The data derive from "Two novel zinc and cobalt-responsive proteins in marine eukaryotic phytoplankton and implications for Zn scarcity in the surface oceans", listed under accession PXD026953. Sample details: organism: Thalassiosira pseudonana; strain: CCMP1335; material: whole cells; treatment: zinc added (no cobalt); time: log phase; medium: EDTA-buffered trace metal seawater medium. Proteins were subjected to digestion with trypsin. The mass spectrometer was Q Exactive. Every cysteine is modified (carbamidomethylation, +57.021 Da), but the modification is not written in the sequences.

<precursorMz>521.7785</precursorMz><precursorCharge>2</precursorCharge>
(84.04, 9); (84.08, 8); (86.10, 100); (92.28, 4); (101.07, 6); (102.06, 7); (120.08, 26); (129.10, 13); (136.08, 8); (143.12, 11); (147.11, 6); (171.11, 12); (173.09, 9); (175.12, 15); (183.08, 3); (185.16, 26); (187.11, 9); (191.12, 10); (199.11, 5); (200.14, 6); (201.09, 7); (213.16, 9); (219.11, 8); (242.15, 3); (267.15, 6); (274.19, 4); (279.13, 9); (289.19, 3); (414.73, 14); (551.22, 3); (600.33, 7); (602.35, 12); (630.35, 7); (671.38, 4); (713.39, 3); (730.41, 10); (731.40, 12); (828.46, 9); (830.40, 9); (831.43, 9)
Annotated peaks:
- y1, 175.12
- y2, 274.19
- y5, 630.35
- y6, 731.40
- y7, 828.46
- y7++, 414.73
- y6-H2O, 713.39
- a2, 187.11
- E-H2O immonium, 84.04
- L/I immonium, 86.10
- E immonium, 102.06
Possible peptides:
1. VDPTNIEVR: very strong, 99%
PTMs: none; Chemical formula: C44H75N13O16; Theoretical neutral mass: 1041.5455 Da; Share of listed intensity explained: 43%; Bonds covered: 5 of 8; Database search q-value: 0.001; From protein: ABC transporter (THAPSDRAFT_27557, B8BYH1); Stretches of unproven order: V1-D2, N5-E7